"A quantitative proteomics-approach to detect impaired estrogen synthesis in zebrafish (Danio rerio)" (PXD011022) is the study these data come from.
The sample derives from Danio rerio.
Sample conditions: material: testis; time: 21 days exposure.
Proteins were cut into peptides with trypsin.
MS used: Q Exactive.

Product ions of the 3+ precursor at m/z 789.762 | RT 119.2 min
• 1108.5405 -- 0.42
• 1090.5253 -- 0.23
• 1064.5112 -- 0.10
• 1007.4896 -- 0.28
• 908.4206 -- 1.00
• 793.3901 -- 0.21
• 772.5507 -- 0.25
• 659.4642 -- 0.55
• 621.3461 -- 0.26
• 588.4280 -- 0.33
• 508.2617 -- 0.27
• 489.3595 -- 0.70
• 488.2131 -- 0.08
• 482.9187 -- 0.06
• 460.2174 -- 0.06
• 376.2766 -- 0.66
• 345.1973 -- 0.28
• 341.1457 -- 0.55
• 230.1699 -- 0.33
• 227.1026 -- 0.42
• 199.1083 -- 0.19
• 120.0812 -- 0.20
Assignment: (+229.16)-DYIGDDVTPENFLAVLK(+229.16)
Confidence in the match: 0.99
Mods: a TMT 6/10/11-plex tag on the N-terminus and a TMT 6/10/11-plex tag on K17
Matched intensity: 97%
Backbone bonds with an ion: 12 of 16
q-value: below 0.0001
Protein's organism: Danio rerio
Measured neutral mass: 2366.264 Da
Order not shown by the fragments: G4-D5, P9-F12
Annotated peaks: imm F (120.0812); internal TP (199.1083); internal PE (227.1026); intact tag (230.1699); internal PEN (341.1457); b1 (345.1973); y1 (376.2766); internal PENF (488.2131); y2 (489.3595); b2 (508.2617); y3 (588.4280); b3 (621.3461); y4 (659.4642); y5 (772.5507); b5 (793.3901); b6 (908.4206); b7 (1007.4896); b8-H2O (1090.5253); b8 (1108.5405)